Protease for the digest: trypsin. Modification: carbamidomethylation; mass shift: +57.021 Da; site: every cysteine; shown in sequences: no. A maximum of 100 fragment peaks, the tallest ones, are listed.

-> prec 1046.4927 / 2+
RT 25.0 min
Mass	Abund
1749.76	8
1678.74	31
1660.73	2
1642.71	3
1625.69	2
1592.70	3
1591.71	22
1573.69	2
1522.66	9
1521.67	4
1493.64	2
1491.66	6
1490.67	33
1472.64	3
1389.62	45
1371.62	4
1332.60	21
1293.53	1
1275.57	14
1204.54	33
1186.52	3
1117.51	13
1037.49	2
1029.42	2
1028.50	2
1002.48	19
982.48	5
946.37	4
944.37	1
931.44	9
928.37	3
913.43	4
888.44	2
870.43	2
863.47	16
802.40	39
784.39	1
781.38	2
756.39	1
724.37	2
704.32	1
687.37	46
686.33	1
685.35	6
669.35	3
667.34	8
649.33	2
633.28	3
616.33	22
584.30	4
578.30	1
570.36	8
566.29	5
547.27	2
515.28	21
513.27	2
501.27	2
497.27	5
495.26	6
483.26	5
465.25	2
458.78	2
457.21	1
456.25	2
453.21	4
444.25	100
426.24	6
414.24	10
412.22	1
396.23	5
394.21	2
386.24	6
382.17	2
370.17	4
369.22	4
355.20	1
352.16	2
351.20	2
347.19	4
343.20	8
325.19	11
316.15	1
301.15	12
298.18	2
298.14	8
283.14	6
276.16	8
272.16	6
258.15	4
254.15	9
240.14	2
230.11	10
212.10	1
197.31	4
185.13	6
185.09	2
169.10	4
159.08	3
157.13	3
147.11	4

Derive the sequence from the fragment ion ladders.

Given a precursor m/z of 1046.4927 and a charge of 2+, the neutral mass equals 2090.971 Da.

In the y series, reading runs from the C-terminus and begins at water plus a proton (19.018):
y1 147.11: +128.09 = K
y2 276.16: +129.05 = E
y3 347.19: +71.03 = A
y4 444.25: +97.06 = P
y5 515.28: +71.03 = A
y6 616.33: +101.05 = T
y7 687.37: +71.04 = A
y8 802.40: +115.03 = a mass that would fit D
y9 931.44: +129.04 = E
y10 1002.48: +71.04 = A
y11 1117.51: +115.03 = D
y12 1204.54: +87.03 = S
y13 1275.57: +71.03 = A
y14 1332.60: +57.03 = G
y15 1389.62: +57.02 = G
y16 1490.67: +101.05 = T
y17 1591.71: +101.04 = T
y18 1678.74: +87.03 = S
y19 1749.76: +71.02 = A
MH+ exceeds the last y ion by 342.22, corresponding to a stretch that the mass alone does not identify

b series, reading in from the N-terminus, initial value a proton (1.007):
b2 185.13: +184.12 = a gap (could be A + L/I, in either order)
b3 272.16: +87.03 = S
b4 343.20: +71.04 = A
b5 414.24: +71.04 = A
b6 501.27: +87.03 = S
b? 888.44: +387.17 = a stretch that the mass alone does not identify

That gives [184.12]SAASTTGGASDAE[115.03]ATAPAEK; these steps do not settle the rest.

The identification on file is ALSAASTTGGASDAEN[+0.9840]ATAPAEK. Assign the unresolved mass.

AL weighs 184.121, for the gap of 184.12.
N[+0.9840] weighs 115.027, for the gap of 115.03.
The whole peptide comes to 2090.960 Da, against 2090.971 measured.

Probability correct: 0.99
Peak identities:
- 444.25: y4
- 687.37: y7
- 1389.62: y15
- 802.40: y8
- 1204.54: y12
- 1490.67: y16
- 1678.74: y18
- 1591.71: y17
- 616.33: y6
- 1332.60: y14
- 515.28: y5
- 1002.48: y10
- 1275.57: y13
- 1117.51: y11
- 325.19: b4-H2O
- 414.24: b5
- 230.11: internal SAA
- 254.15: b3-H2O
- 931.44: y9
- 343.20: b4
- 298.14: internal PAE
- 1749.76: y19
- 276.16: y2
- 386.24: a5
- 426.24: y4-H2O
- 272.16: b3
- 685.35: b8-H2O
- 185.13: b2
- 396.23: b5-H2O
- 483.26: b6-H2O
- 497.27: y5-H2O
- 258.15: y2-H2O
- 169.10: internal AP
- 913.43: y9-H2O
- 347.19: y3
- 147.11: y1
- 584.30: b7-H2O
- 1371.62: y15-H2O
- 157.13: a2
- 159.08: internal SA
- 1186.52: y12-H2O
- 1472.64: y16-H2O
- 669.35: y7-H2O
- 1037.49: p-H2O^2
- 1573.69: y17-H2O
- 1660.73: y18-H2O
- 240.14: internal APA
- 501.27: b6
- 870.43: b11-H2O
- 888.44: b11
- 784.39: y8-H2O
- 212.10: internal SAA-H2O